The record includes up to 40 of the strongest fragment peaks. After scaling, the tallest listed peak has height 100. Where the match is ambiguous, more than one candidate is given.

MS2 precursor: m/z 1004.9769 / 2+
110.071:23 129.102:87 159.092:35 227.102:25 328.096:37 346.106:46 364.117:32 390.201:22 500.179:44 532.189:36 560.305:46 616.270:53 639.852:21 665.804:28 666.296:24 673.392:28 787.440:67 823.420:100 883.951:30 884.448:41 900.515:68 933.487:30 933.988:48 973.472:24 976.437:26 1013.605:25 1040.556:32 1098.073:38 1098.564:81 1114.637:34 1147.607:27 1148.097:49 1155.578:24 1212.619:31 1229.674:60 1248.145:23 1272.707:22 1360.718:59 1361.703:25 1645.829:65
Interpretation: ESM(ox)PGMMDTILNLGLNEK
Posterior probability: 99%
Error: +3.8 ppm; Cleavages seen: 10 of 17; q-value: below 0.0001; Taxon: Akkermansia muciniphila; Neutral mass: 2007.939 Da
Peak labels:
823.420  y15^2+
129.102  y1-H2O
900.515  y8
787.440  y7
1645.829  y15
1229.674  y11
1360.718  y12
560.305  y5
346.106  b3-H2O
500.179  b5-H2O
532.189  internal-PGMMD
1114.637  y10
364.117  b3
673.392  y6
1013.605  y9
390.201  y3

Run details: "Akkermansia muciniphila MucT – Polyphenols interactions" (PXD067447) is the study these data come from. Species: Akkermansia muciniphila ATCC BAA-835. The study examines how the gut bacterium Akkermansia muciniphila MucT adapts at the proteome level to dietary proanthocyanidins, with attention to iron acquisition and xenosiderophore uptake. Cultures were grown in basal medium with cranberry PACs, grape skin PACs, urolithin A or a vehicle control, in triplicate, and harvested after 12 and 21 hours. Sample conditions: strain: MucT (ATCC BAA-835); material: cells; medium: basal medium; treatment: vehicle control; time: 12 h. Protein cleavage by trypsin. Mass spectrometer: Orbitrap Exploris 480. Fragmentation method: HCD.